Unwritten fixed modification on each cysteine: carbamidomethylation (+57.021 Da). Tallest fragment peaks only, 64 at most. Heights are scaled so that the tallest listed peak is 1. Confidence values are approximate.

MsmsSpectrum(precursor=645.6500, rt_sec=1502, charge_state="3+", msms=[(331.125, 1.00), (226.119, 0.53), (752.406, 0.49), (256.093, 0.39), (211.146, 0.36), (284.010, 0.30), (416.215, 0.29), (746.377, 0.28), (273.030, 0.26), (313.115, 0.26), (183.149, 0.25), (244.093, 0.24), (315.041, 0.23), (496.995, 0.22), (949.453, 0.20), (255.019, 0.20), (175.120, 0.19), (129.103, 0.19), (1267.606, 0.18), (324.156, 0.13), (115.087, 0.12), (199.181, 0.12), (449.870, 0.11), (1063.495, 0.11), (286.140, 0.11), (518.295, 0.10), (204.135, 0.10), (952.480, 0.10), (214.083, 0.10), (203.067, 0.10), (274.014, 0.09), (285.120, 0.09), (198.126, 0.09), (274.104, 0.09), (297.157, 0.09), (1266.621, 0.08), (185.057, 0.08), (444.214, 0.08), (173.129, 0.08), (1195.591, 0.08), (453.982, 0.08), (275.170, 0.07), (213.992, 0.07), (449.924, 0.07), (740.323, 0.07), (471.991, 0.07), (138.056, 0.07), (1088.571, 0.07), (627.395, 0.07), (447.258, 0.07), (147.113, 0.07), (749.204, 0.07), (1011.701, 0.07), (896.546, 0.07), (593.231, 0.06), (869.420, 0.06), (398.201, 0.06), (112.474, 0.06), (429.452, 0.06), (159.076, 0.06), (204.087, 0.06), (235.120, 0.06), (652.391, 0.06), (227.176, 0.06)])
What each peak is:
147.113,y1 +K
204.135,y2 +G
275.170,y3 +A
447.258,y5 +TA
518.295,y6 +A
752.406,y8 +PH
952.480,y10 +AE
1195.591,y13 +GGE
1266.621,y14 +A
746.377,y16^2 +PQ
203.067,b2 +DS
274.104,b3 +A
331.125,b4 +G
444.214,b5 +I
129.103,y1-H2O
185.057,b2-H2O
256.093,b3-H2O
313.115,b4-H2O
416.215,a5
244.093,int GGE
297.157,int PQA
Best hit: DSAGIPQAGGEAEPHATAAGK
How sure: 90%
Mods: none | Monoisotopic mass: 1933.9130 Da | Explained intensity: 44% | Cleavages seen: 13 of 20 | From protein: Zinc finger and BTB domain-containing protein 18 (ZBTB18, Q99592) | Position in protein: 190-210 | Species: Homo sapiens | Measured neutral mass: 1933.928 Da | Order not shown by the fragments: D1-S2, P6-Q7, G9-E11, A12-E13, P14-H15, T17-A18

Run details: The sample analysed here came from Homo sapiens. Fragmentation = HCD.